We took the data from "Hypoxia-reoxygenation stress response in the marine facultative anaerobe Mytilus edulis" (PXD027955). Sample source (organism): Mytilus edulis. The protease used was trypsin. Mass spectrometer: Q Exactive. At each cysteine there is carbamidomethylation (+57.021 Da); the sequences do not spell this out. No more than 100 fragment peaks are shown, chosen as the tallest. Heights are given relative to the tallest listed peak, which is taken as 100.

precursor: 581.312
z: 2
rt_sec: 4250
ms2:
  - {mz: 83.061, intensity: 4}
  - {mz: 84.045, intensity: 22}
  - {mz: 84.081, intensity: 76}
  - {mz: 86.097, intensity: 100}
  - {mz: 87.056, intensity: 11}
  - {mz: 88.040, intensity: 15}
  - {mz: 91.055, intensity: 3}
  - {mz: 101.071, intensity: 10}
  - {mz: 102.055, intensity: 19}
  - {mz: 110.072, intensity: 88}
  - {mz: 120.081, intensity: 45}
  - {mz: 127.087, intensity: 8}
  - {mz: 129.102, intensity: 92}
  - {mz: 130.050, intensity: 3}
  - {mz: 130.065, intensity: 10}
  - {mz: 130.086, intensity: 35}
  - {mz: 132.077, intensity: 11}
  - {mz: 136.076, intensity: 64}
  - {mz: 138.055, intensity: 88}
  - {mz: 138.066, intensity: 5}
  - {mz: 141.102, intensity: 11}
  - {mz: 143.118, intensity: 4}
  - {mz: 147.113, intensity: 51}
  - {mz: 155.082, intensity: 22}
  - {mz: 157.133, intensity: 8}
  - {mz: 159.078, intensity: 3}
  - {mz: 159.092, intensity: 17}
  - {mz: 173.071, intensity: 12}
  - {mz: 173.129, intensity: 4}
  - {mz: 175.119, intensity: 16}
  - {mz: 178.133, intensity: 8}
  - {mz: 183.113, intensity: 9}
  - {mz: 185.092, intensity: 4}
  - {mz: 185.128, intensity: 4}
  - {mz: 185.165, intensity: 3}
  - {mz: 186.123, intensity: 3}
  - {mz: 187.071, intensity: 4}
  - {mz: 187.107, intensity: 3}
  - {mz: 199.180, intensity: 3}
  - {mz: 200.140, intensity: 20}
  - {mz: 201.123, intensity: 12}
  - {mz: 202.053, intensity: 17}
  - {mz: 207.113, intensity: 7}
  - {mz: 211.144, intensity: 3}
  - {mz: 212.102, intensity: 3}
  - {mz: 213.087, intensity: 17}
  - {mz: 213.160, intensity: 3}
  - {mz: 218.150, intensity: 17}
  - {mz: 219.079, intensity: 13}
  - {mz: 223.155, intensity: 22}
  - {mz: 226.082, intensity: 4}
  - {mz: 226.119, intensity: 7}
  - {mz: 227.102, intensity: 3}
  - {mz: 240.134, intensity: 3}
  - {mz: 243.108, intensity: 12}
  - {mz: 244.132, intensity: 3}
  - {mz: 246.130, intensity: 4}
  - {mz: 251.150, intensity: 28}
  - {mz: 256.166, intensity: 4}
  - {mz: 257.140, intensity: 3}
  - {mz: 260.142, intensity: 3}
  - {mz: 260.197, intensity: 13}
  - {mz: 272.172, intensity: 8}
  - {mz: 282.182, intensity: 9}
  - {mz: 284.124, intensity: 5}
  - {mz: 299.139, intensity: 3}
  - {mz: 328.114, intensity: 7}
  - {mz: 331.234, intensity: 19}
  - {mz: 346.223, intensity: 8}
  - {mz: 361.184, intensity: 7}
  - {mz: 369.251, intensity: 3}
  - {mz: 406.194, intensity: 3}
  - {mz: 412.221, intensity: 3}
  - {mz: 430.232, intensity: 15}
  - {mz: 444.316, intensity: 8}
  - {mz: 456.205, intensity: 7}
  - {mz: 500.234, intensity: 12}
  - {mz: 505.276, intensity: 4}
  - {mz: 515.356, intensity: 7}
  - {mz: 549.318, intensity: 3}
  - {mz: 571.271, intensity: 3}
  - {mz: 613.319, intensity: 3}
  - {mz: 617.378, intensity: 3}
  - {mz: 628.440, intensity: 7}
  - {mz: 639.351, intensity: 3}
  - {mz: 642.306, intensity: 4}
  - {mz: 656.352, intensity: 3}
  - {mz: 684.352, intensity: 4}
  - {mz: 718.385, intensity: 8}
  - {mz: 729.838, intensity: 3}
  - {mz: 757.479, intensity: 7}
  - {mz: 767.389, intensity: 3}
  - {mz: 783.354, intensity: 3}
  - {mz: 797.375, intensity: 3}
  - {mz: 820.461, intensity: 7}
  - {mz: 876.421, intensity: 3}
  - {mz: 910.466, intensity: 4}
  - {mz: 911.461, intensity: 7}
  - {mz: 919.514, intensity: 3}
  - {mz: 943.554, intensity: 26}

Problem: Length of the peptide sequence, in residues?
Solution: Residue count: 11.

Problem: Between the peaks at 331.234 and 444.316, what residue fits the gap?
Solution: Difference 113.082, in line with leucine or isoleucine (L/I) (residue mass 113.084).

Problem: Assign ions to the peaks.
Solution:
m/z 147.11: y(1)
m/z 260.20: y(2)
m/z 331.23: y(3)
m/z 444.32: y(4)
m/z 515.36: y(5)
m/z 628.44: y(6)
m/z 757.48: y(7)
m/z 943.55: y(9)
m/z 219.08: b(2)
m/z 129.10: y(1)-H2O
m/z 130.09: y(1)-NH3
m/z 155.08: b(2)-CH4SO
m/z 212.10: b(3)-CH4SO
m/z 767.39: b(8)-CH4SO
m/z 549.32: precursor-CH4SO^2
m/z 256.17: int(AIA)
m/z 369.25: int(LAIA)
m/z 84.05: immonium E-H2O
m/z 84.08: immonium K-NH3
m/z 86.10: immonium L/I
m/z 102.06: immonium E

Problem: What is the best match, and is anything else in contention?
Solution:
1. AM[Oxidation]GEELAIAIK (99%)

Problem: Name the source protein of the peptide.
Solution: Eukaryotic translation initiation factor 5A (MEDL_1677, A0A8S3PS95), residues 163 to 173.

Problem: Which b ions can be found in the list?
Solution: b2.

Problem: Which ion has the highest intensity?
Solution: m/z 86.097 is immonium L/I: the immonium ion of leucine or isoleucine.

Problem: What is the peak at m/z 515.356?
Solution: m/z 515.356 is assigned as y(5), that is, the last 5 residues (AIAIK), charge 1+.